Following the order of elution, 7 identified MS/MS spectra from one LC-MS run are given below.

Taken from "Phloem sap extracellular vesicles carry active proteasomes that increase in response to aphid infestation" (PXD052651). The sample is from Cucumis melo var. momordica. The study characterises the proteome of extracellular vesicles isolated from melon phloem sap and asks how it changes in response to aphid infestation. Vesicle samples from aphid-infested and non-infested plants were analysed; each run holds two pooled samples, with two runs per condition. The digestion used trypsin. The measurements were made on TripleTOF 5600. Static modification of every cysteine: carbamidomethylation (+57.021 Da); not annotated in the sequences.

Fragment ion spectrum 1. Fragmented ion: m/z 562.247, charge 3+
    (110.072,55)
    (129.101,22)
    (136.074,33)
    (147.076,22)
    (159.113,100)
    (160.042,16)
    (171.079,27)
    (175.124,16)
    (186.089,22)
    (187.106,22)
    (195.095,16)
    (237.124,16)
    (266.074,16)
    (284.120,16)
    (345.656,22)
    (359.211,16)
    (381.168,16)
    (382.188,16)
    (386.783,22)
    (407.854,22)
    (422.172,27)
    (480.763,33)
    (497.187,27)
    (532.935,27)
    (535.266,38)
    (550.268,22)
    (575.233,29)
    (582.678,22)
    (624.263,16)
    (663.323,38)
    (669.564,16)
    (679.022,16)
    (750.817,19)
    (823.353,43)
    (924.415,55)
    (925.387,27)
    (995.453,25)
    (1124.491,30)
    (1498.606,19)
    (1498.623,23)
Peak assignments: 110.07 imm H, 159.11 a2, 187.11 b2, 345.66 b6²⁺, 381.17 b7²⁺, 535.27 y4, 663.32 y5, 823.35 y6, 924.42 y7, 995.45 y8, 1498.62 y12
Shortlist:
1) SVHDNHATCQICSR	probable, 90%

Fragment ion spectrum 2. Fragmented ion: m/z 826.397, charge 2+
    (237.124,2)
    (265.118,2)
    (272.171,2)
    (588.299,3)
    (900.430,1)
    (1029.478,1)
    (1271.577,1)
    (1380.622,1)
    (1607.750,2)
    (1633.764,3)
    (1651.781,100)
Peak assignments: 237.12 a2, 265.12 b2, 272.17 y2, 588.30 y4, 900.43 y7-NH3, 1029.48 y8-NH3, 1271.58 y10-NH3, 1380.62 b11, 1651.78 prec
Shortlist:
1) TYVNQESLECRPR	probable, 90%

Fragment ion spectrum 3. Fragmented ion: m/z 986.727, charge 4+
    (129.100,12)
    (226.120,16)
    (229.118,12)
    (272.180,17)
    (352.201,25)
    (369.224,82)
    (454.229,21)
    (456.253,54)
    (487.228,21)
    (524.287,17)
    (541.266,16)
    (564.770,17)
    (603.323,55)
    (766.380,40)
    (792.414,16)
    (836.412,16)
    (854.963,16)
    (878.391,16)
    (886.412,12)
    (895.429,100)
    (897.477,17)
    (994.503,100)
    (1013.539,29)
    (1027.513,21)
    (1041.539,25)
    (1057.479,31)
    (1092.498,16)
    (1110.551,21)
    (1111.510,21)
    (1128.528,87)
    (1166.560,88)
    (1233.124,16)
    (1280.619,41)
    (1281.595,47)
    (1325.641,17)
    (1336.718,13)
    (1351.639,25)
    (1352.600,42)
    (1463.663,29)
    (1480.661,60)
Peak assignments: 226.12 PQ internal, 229.12 VE internal, 352.20 y3-NH3, 369.22 y3, 454.23 PQVE internal, 456.25 y4, 564.77 b12²⁺, 603.32 y5, 766.38 y6, 878.39 y7-NH3, 895.43 y7, 994.50 y8, 1057.48 b11, 1092.50 y9-NH3, 1110.55 b23-NH3²⁺, 1111.51 b12-NH3, 1128.53 b12, 1166.56 y10, 1351.64 y12, 1463.66 y13-NH3, 1480.66 y13
Shortlist:
1) VSDSGSKPNGQAPVSSTDKPLSPQVEANGDVEYFSPPR	probable, 90%

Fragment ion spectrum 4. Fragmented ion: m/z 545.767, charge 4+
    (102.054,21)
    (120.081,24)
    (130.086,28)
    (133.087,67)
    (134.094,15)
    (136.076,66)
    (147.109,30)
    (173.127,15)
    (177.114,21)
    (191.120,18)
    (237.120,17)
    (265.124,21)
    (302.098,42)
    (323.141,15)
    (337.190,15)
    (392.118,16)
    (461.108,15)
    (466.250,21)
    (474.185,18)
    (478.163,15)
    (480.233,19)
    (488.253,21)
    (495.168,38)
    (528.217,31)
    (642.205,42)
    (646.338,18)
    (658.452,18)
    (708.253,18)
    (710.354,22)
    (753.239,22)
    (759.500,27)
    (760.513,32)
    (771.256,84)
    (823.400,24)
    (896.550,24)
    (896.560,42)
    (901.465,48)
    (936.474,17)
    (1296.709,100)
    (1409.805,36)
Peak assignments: 102.05 imm E, 130.09 y1-NH3, 136.08 imm Y, 237.12 a2, 302.10 DDA internal, 495.17 b4, 642.21 b5, 658.45 y6, 753.24 b6-H2O, 759.50 y7, 771.26 b6, 896.56 y8, 1296.71 y12, 1409.81 y13
Shortlist:
1) YTDDM(+15.99)ELDDAVHTAILTLK	probable, 90%

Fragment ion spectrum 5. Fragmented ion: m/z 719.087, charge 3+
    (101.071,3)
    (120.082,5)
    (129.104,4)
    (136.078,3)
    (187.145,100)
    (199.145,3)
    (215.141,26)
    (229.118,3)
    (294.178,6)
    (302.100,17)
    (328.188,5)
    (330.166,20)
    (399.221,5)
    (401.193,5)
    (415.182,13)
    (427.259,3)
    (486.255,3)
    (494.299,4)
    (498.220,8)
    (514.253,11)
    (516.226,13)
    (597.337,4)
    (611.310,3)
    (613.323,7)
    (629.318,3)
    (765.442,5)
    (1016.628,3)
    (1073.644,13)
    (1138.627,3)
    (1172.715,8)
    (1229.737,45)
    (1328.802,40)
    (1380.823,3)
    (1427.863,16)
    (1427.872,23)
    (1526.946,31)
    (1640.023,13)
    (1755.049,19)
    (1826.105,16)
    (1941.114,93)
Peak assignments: 120.08 imm F, 187.15 a2, 199.15 VV internal, 215.14 b2, 229.12 LD internal, 294.18 y2, 302.10 DAD internal, 328.19 DIV internal, 330.17 b3, 399.22 ADIV internal, 415.18 LDAD internal, 427.26 DIVV internal, 494.30 y4, 498.22 b5-H2O, 516.23 b5, 611.31 b6-H2O, 629.32 b6, 1016.63 y9, 1073.64 y10, 1172.72 y11, 1229.74 y12, 1328.80 y13, 1427.87 y14, 1526.95 y15, 1640.02 y16, 1755.05 y17, 1826.11 y18, 1941.11 y19
Shortlist:
1) TLDADIVVVGVGGRPLVSLFK	secure, 99%

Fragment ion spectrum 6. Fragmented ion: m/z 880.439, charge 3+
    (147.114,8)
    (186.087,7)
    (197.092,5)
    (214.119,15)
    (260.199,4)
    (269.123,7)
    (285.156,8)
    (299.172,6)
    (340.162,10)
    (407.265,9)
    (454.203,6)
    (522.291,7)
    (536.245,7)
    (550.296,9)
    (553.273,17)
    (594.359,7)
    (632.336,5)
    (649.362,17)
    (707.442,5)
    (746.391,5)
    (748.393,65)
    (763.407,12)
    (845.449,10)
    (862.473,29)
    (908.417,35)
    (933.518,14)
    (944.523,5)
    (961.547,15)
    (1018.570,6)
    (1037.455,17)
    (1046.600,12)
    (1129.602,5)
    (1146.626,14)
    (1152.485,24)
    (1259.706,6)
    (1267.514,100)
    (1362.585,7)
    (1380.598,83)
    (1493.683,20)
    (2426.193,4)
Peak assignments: 147.11 y1, 186.09 NA internal, 197.09 b2-NH3, 214.12 b2, 260.20 y2, 269.12 NPG internal, 285.16 VGQ internal, 299.17 GQL internal, 340.16 PGNA internal, 407.27 y3, 522.29 y4, 536.25 b6-NH3, 550.30 PGNAPL internal, 553.27 b6, 594.36 PLVVGQ internal, 748.39 y6, 763.41 b8, 845.45 b9-NH3, 862.47 b9, 908.42 y7, 944.52 b10-NH3, 961.55 b10, 1018.57 b11, 1037.46 y8, 1129.60 b12-NH3, 1146.63 b12, 1152.49 y9, 1259.71 b13, 1267.51 y10, 1362.59 y11-H2O, 1380.60 y11, 1493.68 y12, 2426.19 y22
Shortlist:
1) VNPGNAPLVVGQLLDDECPEDFIK	secure, 99%

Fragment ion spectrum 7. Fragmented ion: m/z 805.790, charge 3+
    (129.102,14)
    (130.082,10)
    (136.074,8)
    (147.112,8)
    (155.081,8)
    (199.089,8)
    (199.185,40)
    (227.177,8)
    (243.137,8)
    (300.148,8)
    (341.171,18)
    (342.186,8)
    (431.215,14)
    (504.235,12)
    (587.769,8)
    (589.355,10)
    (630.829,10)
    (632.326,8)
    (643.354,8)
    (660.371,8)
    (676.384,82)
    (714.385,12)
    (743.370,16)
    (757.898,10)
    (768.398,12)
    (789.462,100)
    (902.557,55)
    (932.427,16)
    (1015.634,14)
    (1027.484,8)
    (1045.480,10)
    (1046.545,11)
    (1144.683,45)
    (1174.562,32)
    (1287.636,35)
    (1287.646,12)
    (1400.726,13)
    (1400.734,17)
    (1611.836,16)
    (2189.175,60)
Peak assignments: 129.10 y1-H2O, 136.07 imm Y, 147.11 y1, 155.08 PG internal, 227.18 b2, 431.22 LSTE internal, 589.36 y5, 676.38 y6, 789.46 y7, 902.56 y8, 1015.63 y9, 1144.68 y10, 1400.73 b12, 2189.18 y19
Shortlist:
1) LLPGWYKENGIELILSTEIVK	probable, 90%